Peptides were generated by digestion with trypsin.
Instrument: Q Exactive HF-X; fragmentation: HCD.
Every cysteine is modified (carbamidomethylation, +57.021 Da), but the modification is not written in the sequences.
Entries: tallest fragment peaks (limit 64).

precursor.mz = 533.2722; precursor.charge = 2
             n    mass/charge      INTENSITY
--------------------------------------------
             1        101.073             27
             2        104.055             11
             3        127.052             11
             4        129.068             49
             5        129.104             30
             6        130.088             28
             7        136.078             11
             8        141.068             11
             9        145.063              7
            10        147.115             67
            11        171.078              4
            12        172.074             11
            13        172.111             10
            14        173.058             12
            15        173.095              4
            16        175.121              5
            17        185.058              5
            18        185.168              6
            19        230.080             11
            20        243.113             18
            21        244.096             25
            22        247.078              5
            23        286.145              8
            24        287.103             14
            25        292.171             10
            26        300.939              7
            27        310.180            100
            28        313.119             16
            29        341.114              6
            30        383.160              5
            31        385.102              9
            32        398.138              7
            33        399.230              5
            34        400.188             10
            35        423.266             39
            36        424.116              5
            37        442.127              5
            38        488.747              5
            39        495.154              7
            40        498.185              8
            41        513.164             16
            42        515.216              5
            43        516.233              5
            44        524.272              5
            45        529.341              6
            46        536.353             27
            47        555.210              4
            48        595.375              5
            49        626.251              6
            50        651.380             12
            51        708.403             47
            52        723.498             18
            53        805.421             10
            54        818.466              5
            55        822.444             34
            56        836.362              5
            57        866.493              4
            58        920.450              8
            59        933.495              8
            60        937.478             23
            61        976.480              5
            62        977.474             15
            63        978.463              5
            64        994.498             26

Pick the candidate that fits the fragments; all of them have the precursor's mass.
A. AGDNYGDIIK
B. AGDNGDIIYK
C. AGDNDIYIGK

Answer: B

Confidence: high
Assigned peaks: 147.115 -> y1 +K, 310.180 -> y2 +Y, 423.266 -> y3 +I, 536.353 -> y4 +I, 651.380 -> y5 +D, 708.403 -> y6 +G, 822.444 -> y7 +N, 937.478 -> y8 +D, 994.498 -> y9 +G, 129.068 -> b2 +AG, 244.096 -> b3 +D, 129.104 -> y1-H2O, 130.088 -> y1-NH3, 292.171 -> y2-H2O, 805.421 -> y7-NH3, 920.450 -> y8-NH3, 976.480 -> y9-H2O, 977.474 -> y9-NH3, 488.747 -> y9-H2O^2+, 341.114 -> b4-NH3, 398.138 -> b5-NH3, 513.164 -> b6-NH3, 626.251 -> b7-NH3, 101.073 -> a2, 145.063 -> int. GD-CO, 172.074 -> int. NG, 173.058 -> int. GD, 230.080 -> int. DN, 286.145 -> int. GDI, 287.103 -> int. GDN, 399.230 -> int. GDII, 400.188 -> int. NGDI, 136.078 -> imm Y